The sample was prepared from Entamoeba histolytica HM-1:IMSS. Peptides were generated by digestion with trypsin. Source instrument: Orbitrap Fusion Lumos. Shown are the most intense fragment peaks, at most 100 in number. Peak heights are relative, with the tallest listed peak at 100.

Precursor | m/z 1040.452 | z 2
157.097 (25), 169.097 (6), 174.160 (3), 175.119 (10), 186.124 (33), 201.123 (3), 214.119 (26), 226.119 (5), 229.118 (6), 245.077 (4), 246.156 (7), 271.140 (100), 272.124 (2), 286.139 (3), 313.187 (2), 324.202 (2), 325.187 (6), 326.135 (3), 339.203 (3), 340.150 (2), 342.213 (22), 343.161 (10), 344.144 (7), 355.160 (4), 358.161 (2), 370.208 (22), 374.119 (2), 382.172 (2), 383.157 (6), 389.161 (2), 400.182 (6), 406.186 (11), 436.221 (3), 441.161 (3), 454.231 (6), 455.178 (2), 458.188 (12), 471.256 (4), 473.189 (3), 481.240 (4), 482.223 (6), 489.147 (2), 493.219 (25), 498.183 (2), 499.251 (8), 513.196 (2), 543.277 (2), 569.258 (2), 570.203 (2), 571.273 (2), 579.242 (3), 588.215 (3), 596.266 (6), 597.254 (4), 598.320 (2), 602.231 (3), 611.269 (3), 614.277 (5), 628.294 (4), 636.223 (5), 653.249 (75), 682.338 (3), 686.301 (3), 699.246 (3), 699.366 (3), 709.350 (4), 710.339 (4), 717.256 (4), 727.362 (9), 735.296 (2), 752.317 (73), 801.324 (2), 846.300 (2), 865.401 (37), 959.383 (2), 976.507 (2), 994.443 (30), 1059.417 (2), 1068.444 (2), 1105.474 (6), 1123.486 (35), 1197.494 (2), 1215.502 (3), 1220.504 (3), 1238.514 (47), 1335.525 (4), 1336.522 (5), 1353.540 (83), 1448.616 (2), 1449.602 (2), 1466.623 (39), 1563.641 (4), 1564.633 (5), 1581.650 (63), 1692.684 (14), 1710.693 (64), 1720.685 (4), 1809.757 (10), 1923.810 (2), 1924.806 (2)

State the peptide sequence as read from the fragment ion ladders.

The 2+ precursor at m/z 1040.452 corresponds to a neutral mass of 2078.889 Da.

y-ion series, C-terminus onward, starting at 19.018 (water plus a proton):
y1 175.119: +156.101 = R
y2 246.156: +71.037 = A
y3 406.186: +160.030 = C(+57.02)
y4 493.219: +87.033 = S
y5 653.249: +160.030 = C(+57.02)
y6 752.317: +99.068 = V
y7 865.401: +113.084 = L/I
y8 994.443: +129.042 = E
y9 1123.486: +129.043 = E
y10 1238.514: +115.028 = D
y11 1353.540: +115.026 = D
y12 1466.623: +113.083 = L/I
y13 1581.650: +115.027 = D
y14 1710.693: +129.043 = E
y15 1809.757: +99.064 = V
y16 1923.810: +114.053 = N
Remaining mass between the last y ion and MH+: 156.09 = a mass that would fit R, or G + V

b series, reading in from the N-terminus, initial value a proton (1.007):
b(n) 157.097: +156.090 = a mass that would fit R, or G + V
b(n) 271.140: +114.043 = N
b(n) 370.208: +99.068 = V
b(n) 499.251: +129.043 = E
b(n) 614.277: +115.026 = D
b(n) 727.362: +113.085 = L/I
b(n) 1215.502: +488.140 = a gap, not read here

Sequence with mass gaps: [156.090 Da]NVEDLDDEELVC[+57.0215]SC[+57.0215]AR. Read L as L or I.

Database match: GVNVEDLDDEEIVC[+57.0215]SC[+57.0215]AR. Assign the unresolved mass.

GV accounts for the 156.090 gap (calc. 156.090).
The whole peptide comes to 2078.888 Da, against 2078.889 measured.

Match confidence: near certain, 99%
Peak annotations: y1 175.119, y2 246.156, y3 406.186, y4 493.219, y5 653.249, y6 752.317, y7 865.401, y8 994.443, y9 1123.486, y10 1238.514, y11 1353.540, y12 1466.623, y13 1581.650, y14 1710.693, y15 1809.757, y16 1923.810, b2 157.097, b3 271.140, b4 370.208, b5 499.251, b6 614.277, b7 727.362, b11 1215.502, y3-NH3 389.161, y5-NH3 636.223, y6-NH3 735.296, y9-H2O 1105.474, y10-H2O 1220.504, y11-H2O 1335.525, y11-NH3 1336.522, y12-H2O 1448.616, y12-NH3 1449.602, y13-H2O 1563.641, y13-NH3 1564.633, y14-H2O 1692.684, b5-H2O 481.240, b5-NH3 482.223, b6-H2O 596.266, b6-NH3 597.254, b7-H2O 709.350, b7-NH3 710.339, b10-H2O 1068.444, b11-H2O 1197.494, a4 342.213, a5 471.256, a7 699.366, int. VN-CO 186.124, int. VE-CO 201.123, int. VN 214.119, int. VE 229.118, int. ED 245.077, int. VNV 313.187, int. VED-H2O 326.135, int. EDL-H2O 340.150, int. NVE 343.161, int. VED 344.144, int. EDL 358.161, int. DEE 374.119, int. NVED 458.188, int. EDLD 473.189, int. DDEE 489.147, y16+i 1924.806